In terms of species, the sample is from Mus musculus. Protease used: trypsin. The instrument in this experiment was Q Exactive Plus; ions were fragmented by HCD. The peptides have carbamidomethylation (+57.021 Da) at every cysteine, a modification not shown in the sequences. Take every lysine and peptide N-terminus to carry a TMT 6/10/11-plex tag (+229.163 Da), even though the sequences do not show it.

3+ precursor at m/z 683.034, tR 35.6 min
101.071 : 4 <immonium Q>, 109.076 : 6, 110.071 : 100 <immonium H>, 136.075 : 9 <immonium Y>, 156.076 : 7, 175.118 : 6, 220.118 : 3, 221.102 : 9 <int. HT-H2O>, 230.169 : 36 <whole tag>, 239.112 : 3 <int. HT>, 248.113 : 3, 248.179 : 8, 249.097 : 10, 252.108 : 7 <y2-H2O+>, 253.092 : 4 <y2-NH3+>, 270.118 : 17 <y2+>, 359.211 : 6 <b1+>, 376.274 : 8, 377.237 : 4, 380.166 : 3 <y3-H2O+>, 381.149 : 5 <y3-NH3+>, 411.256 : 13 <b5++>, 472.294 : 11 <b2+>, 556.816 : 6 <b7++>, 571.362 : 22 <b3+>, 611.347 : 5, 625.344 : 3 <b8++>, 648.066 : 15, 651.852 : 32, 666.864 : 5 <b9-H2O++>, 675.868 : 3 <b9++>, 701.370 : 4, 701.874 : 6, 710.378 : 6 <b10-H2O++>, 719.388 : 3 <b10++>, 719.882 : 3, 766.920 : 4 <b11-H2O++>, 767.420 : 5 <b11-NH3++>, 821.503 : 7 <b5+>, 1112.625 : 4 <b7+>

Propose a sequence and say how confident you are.
#1 ELVLHYQHTSLVQHN, 99%

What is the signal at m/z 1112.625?
m/z 1112.625 is labelled b7+, which refers to the first 7 residues (ELVLHYQ), charge 1+.

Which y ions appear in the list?
y2.

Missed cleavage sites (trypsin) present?
None were missed.